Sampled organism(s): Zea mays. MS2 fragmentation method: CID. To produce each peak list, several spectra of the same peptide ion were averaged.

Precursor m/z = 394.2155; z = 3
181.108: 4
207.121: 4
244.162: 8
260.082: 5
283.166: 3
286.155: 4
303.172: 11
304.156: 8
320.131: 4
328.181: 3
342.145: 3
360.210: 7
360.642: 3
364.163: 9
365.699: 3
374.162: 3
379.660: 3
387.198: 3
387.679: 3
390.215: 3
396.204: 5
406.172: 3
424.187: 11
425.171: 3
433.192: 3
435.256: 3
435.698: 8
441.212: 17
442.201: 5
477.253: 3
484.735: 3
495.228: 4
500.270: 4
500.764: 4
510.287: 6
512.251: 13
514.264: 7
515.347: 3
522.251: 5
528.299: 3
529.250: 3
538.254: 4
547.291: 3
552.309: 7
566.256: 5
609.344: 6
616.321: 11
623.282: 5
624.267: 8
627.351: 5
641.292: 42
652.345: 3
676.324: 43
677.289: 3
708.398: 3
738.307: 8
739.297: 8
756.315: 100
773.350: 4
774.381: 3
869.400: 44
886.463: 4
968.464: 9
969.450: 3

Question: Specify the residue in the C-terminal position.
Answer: The residue is arginine (R).

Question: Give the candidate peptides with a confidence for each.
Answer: VIVLDEAHER
Estimated confidence: 0.99
Not ruled out: -

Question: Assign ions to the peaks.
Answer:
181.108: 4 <?>
207.121: 4 <?>
244.162: 8 <?>
260.082: 5 <?>
283.166: 3 <?>
286.155: 4 <?>
303.172: 11 <?>
304.156: 8 <y2>
320.131: 4 <?>
328.181: 3 <VLD internal>
342.145: 3 <?>
360.210: 7 <?>
360.642: 3 <?>
364.163: 9 <?>
365.699: 3 <?>
374.162: 3 <?>
379.660: 3 <?>
387.198: 3 <?>
387.679: 3 <?>
390.215: 3 <?>
396.204: 5 <?>
406.172: 3 <?>
424.187: 11 <y3-17>
425.171: 3 <?>
433.192: 3 <?>
435.256: 3 <?>
435.698: 8 <?>
441.212: 17 <y3>
442.201: 5 <?>
477.253: 3 <?>
484.735: 3 <y8^2>
495.228: 4 <y4-17>
500.270: 4 <?>
500.764: 4 <?>
510.287: 6 <?>
512.251: 13 <y4>
514.264: 7 <?>
515.347: 3 <?>
522.251: 5 <?>
528.299: 3 <?>
529.250: 3 <?>
538.254: 4 <?>
547.291: 3 <?>
552.309: 7 <?>
566.256: 5 <?>
609.344: 6 <?>
616.321: 11 <?>
623.282: 5 <y5-18>
624.267: 8 <y5-17>
627.351: 5 <?>
641.292: 42 <y5>
652.345: 3 <?>
676.324: 43 <?>
677.289: 3 <?>
708.398: 3 <?>
738.307: 8 <y6-18>
739.297: 8 <y6-17>
756.315: 100 <y6>
773.350: 4 <?>
774.381: 3 <?>
869.400: 44 <y7>
886.463: 4 <?>
968.464: 9 <y8>
969.450: 3 <?>